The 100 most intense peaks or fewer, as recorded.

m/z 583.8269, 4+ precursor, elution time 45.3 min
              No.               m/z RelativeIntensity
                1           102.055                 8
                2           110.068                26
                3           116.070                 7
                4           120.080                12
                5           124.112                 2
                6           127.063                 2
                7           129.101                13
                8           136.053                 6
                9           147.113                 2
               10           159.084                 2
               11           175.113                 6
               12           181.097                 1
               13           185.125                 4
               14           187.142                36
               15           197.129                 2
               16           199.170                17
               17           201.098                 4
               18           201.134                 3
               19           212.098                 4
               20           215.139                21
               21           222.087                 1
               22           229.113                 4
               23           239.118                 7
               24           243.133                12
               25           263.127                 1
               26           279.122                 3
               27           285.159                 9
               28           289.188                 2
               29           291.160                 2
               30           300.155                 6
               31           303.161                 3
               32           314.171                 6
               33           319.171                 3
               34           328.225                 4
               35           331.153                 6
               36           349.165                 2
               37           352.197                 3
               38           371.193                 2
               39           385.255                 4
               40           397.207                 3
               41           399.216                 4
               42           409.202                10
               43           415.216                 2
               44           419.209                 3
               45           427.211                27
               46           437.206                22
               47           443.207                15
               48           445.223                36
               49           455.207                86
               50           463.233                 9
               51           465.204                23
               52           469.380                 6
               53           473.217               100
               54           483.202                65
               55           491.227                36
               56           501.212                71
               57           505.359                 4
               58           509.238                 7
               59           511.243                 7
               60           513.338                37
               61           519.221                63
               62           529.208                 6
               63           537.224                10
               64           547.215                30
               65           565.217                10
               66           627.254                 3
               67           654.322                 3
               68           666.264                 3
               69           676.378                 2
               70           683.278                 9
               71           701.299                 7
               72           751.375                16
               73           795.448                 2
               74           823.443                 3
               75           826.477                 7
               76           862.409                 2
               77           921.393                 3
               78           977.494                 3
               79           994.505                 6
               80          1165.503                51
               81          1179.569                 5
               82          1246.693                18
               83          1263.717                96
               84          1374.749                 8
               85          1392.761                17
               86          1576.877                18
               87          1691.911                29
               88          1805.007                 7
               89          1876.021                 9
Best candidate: TLLEAIDAIEPPSRPTDKPLR, secure, 99%
Modifications: none | Molecular formula: C103H174N28O33 | Calculated mass: 2331.2798 Da | Explained intensity: 24% | Neutral mass: 2331.278 Da | Order not shown by the fragments: T1-L2, A8-I9, P11-R14, P15-K18, P19-R21
Ion assignments:
102.055,E immonium
187.142,a2
197.129,b2-H2O
215.139,b2
300.155,int(AID)
314.171,int(LEA)
328.225,b3
371.193,int(AIDA)
385.255,y3
654.322,int(PSRPTD)
826.477,y7
1246.693,y11-NH3
1263.717,y11
1374.749,y12-H2O
1392.761,y12
1576.877,y14
1691.911,y15
1805.007,y16
1876.021,y17

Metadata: Proteins were cut into peptides with trypsin.